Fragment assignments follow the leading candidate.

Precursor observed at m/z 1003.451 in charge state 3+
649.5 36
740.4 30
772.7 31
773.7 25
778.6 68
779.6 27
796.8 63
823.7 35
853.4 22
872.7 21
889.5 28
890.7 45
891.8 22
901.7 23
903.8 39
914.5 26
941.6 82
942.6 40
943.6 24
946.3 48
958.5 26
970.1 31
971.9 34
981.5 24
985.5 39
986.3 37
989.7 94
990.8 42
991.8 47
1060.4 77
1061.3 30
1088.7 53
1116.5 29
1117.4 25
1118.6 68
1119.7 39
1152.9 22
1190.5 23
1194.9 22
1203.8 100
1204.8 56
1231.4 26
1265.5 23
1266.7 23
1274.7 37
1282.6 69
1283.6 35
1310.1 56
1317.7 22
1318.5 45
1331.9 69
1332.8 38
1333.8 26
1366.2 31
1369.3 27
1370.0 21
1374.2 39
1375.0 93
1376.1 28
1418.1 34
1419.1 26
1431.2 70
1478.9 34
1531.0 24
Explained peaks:
* 649.5 = y5
* 778.6 = y6
* 941.6 = y7
* 1088.7 = y8
* 1203.8 = y9
* 1274.7 = y10
* 1331.9 = y11
* 1478.9 = y12
* 796.8 = y13²⁺
* 853.4 = y14²⁺
* 946.3 = y16²⁺
* 1060.4 = y18²⁺
* 1366.2 = y24²⁺
* 890.7 = b8
* 989.7 = b9
* 1531.0 = b14
* 903.8 = b17²⁺
* 1231.4 = b22²⁺
* 1418.1 = b25²⁺
* 1265.5 = y22-H2O²⁺
* 872.7 = b8-H2O
* 779.6 = y6 M+1
* 891.8 = b8 M+1
* 942.6 = y7 M+1
* 990.8 = b9 M+1
* 1204.8 = y9 M+1
* 1332.8 = y11 M+1
What it could be:
* SW[Trp->Kynurenin]IAEDALVEDALLM[Oxidation]GADFYETDEER - 0.80
Precursor neutral mass: 3007.331 Da

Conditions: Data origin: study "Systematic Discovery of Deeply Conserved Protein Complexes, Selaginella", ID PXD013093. Taxonomy: Selaginella moellendorffii. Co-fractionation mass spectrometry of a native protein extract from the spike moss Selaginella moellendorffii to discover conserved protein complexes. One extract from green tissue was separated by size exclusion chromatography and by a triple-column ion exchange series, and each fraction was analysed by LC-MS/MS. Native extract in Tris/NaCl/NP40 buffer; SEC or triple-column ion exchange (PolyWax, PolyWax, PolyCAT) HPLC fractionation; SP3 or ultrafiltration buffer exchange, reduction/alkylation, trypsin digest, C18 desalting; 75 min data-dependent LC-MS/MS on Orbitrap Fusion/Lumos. The sample: run type: fraction series; material: green tissue; extract: native protein extract, size exclusion chromatography; fraction: SEC fraction 20. enzyme=trypsin. MS instrument: Orbitrap Fusion Lumos. Fragment tolerance: 0.5 m/z.